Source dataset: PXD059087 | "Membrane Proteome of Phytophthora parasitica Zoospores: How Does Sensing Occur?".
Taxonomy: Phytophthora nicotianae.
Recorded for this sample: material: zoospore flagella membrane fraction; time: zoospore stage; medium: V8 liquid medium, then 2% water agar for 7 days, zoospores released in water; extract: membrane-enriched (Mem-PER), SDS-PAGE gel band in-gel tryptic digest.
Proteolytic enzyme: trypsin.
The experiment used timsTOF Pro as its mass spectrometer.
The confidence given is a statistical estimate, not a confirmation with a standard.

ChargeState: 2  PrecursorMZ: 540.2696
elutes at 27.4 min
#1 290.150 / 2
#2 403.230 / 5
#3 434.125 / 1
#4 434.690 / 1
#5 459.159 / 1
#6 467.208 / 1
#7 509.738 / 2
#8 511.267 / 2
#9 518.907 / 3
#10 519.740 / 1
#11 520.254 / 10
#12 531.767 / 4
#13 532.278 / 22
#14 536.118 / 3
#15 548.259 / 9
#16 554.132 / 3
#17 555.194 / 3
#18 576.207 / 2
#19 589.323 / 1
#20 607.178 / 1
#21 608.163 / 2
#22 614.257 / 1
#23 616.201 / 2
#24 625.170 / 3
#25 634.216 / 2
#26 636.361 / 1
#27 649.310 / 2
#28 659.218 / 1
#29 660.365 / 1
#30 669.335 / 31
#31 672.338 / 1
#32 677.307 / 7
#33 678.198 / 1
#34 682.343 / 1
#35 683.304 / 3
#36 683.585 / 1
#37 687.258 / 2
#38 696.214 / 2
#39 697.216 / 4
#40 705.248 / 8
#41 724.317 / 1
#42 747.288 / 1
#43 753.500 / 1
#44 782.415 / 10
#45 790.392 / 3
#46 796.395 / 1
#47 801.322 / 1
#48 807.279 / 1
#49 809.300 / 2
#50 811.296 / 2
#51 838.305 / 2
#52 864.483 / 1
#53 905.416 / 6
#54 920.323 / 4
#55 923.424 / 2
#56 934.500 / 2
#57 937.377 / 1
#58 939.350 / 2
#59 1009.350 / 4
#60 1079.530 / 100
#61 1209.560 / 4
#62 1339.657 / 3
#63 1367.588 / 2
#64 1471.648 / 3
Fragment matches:
* 290.15 = y2+ +DR
* 403.23 = y3+ +I
* 532.28 = y4+ +E
* 669.34 = y5+ +H
* 782.42 = y6+ +L
* 548.26 = b4+
* 677.31 = b5+ +E
* 790.39 = b6+ +I
* 905.42 = b7+ +D
* 649.31 = a5+
* 1079.53 = p+
Candidate: [Gln->pyro-Glu]-QWLHEIDR (0.99)
Mods: cyclisation to pyroglutamate on the N-terminus
Elemental formula: C49H70N14O14
Monoisotopic mass: 1078.5196 Da
Error: +4.7 ppm
Explained intensity: 62%
Cleavages seen: 6 of 7
Order not shown by the fragments: Q1-W2